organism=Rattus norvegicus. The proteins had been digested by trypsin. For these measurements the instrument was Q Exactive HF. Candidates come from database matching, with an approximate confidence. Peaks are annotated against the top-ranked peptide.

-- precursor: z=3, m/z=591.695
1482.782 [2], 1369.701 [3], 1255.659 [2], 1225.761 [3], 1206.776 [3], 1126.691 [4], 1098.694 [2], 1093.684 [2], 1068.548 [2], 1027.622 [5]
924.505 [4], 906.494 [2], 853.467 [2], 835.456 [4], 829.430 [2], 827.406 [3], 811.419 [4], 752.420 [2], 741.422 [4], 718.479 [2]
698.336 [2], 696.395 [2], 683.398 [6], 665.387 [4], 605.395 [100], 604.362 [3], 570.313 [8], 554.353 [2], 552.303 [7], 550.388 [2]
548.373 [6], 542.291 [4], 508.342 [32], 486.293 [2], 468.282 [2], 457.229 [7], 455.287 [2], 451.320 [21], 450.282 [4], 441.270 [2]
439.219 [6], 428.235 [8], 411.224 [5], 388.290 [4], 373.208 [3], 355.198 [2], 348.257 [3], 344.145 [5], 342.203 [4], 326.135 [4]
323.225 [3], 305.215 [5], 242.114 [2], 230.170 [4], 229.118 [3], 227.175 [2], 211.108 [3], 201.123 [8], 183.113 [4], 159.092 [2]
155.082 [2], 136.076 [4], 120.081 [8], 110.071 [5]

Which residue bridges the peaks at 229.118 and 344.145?
The interval measures 115.027 and matches aspartate (D), residue mass 115.027.

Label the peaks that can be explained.
155.08 is PG internal; 201.12 is a2; 211.11 is b2-H2O; 227.18 is IL internal; 229.12 is b2; 305.22 is whole tag; 326.14 is b3-H2O; 342.20 is DIL internal; 344.15 is b3; 373.21 is ISTA internal; 439.22 is b4-H2O; 441.27 is VDIL internal; 451.32 is y1; 455.29 is DILI internal; 457.23 is b4; 508.34 is y2; 552.30 is b5-H2O; 570.31 is b5; 605.40 is y3; 665.39 is b6-H2O; 683.40 is b6; 718.48 is y4; 752.42 is b7-H2O; 853.47 is b8-H2O; 924.51 is b9-H2O

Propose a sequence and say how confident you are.
- EVDILISTALIPGK[+304.2071], almost certain

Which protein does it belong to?
proton-translocating NAD(P)(+) transhydrogenase (Nnt, A0A8I6A0P0), residues 365 to 378.

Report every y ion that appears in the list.
y1, y2, y3 and y4.